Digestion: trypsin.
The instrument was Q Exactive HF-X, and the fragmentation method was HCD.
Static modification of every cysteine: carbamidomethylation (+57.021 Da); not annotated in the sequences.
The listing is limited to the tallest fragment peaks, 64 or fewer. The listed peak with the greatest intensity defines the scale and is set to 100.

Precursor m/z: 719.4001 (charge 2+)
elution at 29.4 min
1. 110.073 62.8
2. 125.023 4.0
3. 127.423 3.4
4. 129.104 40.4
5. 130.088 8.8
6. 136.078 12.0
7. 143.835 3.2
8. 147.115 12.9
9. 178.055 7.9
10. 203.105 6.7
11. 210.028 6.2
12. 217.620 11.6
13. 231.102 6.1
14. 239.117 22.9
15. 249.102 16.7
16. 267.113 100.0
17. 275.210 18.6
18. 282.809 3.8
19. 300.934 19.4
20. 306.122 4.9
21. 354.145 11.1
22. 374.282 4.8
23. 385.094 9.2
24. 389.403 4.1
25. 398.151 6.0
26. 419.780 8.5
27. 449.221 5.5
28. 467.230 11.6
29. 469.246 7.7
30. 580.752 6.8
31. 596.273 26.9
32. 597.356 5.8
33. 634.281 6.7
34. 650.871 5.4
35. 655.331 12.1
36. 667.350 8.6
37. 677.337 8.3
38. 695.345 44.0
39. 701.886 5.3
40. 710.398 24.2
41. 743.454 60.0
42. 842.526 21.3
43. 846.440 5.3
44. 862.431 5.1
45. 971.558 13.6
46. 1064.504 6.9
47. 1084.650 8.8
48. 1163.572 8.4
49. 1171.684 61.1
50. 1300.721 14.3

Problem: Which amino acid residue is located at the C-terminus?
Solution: K, that is, lysine.

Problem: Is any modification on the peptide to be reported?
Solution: Modifications to report: none.

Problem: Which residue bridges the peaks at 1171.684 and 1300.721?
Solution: The observed gap, 129.037, agrees with the residue mass of glutamate (E), 129.043.

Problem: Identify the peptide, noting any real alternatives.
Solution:
- HESLEVPASNVKK: near certain, 99%

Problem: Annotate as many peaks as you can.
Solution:
  147.115 y(1)
  275.210 y(2)
  374.282 y(3)
  743.454 y(7)
  842.526 y(8)
  971.558 y(9)
  1084.650 y(10)
  1171.684 y(11)
  1300.721 y(12)
  650.871 y(12)²⁺
  267.113 b(2)
  354.145 b(3)
  467.230 b(4)
  596.273 b(5)
  695.345 b(6)
  1064.504 b(10)
  1163.572 b(11)
  129.104 y(1)-H2O
  130.088 y(1)-NH3
  249.102 b(2)-H2O
  449.221 b(4)-H2O
  677.337 b(6)-H2O
  239.117 a(2)
  667.350 a(6)
  710.398 p-H2O²⁺
  469.246 internal PASNV
  110.073 imm(H)

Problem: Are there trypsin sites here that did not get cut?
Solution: The sequence shows 1: after K12.